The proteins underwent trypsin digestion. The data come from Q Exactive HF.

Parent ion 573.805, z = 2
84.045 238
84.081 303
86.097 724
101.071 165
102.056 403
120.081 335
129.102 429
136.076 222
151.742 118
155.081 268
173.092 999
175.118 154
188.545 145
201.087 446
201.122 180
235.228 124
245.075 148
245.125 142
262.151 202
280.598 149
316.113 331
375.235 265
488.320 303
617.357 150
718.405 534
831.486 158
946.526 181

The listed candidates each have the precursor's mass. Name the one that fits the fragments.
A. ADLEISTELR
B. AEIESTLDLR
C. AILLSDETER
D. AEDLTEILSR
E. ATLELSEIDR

It's D: AEDLTEILSR.

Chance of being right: 0.99
Fragment annotation:
- 175.118: y1
- 262.151: y2
- 375.235: y3
- 488.320: y4
- 617.357: y5
- 718.405: y6
- 831.486: y7
- 946.526: y8
- 201.087: b2
- 316.113: b3
- 245.125: y2-17
- 173.092: a2
- 201.122: internal LS
- 245.075: internal ED
- 84.045: imm(E-18)
- 86.097: imm(L/I)
- 102.056: imm(E)